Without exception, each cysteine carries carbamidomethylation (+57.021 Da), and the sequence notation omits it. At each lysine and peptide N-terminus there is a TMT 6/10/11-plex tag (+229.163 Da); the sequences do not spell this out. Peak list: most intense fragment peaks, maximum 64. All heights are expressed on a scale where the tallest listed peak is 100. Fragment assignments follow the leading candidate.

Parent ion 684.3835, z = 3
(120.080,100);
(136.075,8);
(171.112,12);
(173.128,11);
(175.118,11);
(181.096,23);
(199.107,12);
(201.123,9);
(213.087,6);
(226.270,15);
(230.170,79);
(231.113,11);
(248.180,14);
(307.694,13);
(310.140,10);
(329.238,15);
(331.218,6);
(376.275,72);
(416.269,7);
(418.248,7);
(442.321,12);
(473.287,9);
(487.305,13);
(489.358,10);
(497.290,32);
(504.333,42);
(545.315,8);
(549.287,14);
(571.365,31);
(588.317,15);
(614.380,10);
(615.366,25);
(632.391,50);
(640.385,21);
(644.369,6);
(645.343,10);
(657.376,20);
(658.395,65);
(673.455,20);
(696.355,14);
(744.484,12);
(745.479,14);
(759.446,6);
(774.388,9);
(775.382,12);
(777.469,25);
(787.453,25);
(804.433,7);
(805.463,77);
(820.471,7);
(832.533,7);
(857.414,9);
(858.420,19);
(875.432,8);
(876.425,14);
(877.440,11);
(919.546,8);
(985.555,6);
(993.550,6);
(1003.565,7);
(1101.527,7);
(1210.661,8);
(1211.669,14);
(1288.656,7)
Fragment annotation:
- 376.275: y1 +K
- 504.333: y2 +Q
- 632.391: y3 +Q
- 745.479: y4 +I
- 919.546: y6 +SS
- 329.238: b1 +V
- 442.321: b2 +L
- 571.365: b3 +E
- 658.395: b4 +S
- 805.463: b5 +F
- 1003.565: b7 +PT
- 487.305: y2-17
- 614.380: y3-18
- 615.366: y3-17
- 640.385: b4-18
- 787.453: b5-18
- 985.555: b7-18
- 1288.656: b10-18
- 777.469: a5
- 171.112: internal PT-28
- 173.128: internal SI-28
- 181.096: internal PT-18
- 199.107: internal PT
- 201.123: internal SI
- 120.080: immonium F
- 230.170: cleaved tag
Hits:
* VLESFPTESSIQQK | 0.99
Modifications: only the fixed ones
Elemental formula: C86[13C]8H153N19[15N]2O29
Monoisotopic mass: 2050.1352 Da
Error: -3.2 ppm
Bond coverage: 11 of 13
Precursor neutral mass: 2050.129 Da
Order not shown by the fragments: P6-T7

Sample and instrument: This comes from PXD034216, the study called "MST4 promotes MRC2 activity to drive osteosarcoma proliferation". Origin (species): Homo sapiens. The study examines how the kinase MST4 drives osteosarcoma cell proliferation. SaOS-2 osteosarcoma cells overexpressing MST4 were compared with empty-vector control cells (three dish replicates each) by TMT-labelled quantitative proteomics, with follow-up PRM validation and siRNA knockdown of candidate proteins. Experimental condition: strain: SaOS-2; material: osteosarcoma cells; tmt mix: MST4 overexpression and empty vector control, three replicates each. Proteins were digested with trypsin. MS/MS on Orbitrap Fusion, fragmentation by HCD.